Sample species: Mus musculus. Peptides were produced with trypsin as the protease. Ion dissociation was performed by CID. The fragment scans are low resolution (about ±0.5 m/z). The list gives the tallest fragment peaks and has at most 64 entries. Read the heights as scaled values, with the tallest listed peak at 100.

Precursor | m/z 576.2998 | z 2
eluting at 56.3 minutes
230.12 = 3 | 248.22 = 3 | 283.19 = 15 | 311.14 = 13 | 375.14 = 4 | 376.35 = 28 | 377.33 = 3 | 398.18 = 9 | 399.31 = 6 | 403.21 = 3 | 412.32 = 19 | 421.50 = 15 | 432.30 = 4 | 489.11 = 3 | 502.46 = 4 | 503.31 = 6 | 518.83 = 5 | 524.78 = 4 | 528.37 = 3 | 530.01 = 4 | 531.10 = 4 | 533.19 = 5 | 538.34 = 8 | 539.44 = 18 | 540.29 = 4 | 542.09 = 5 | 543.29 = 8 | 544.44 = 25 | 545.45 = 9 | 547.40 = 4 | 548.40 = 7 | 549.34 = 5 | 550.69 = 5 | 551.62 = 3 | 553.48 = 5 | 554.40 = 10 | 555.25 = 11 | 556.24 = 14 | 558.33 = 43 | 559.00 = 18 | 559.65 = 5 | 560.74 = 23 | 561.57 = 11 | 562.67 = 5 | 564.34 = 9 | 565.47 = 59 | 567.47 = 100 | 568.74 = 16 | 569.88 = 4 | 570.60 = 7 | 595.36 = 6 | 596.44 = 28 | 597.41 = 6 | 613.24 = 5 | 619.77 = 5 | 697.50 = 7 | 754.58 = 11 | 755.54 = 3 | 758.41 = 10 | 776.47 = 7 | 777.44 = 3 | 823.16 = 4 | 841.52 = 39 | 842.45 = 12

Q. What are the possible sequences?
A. FYSGTGYK(+229.16)
Match probability: 0.99
Runners-up: nothing close

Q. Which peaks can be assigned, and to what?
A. [(283.19, "a2"), (311.14, "b2"), (376.35, "y1"), (377.33, "y1 isotope"), (398.18, "b3"), (421.50, "y6++"), (538.34, "b5-H2O"), (539.44, "y2"), (540.29, "y2 isotope"), (556.24, "b5"), (567.47, "precursor-H2O++"), (595.36, "b6-H2O"), (596.44, "y3"), (597.41, "y3 isotope"), (613.24, "b6"), (697.50, "y4"), (754.58, "y5"), (755.54, "y5 isotope"), (758.41, "b7-H2O"), (776.47, "b7"), (777.44, "b7 isotope"), (841.52, "y6"), (842.45, "y6 isotope")]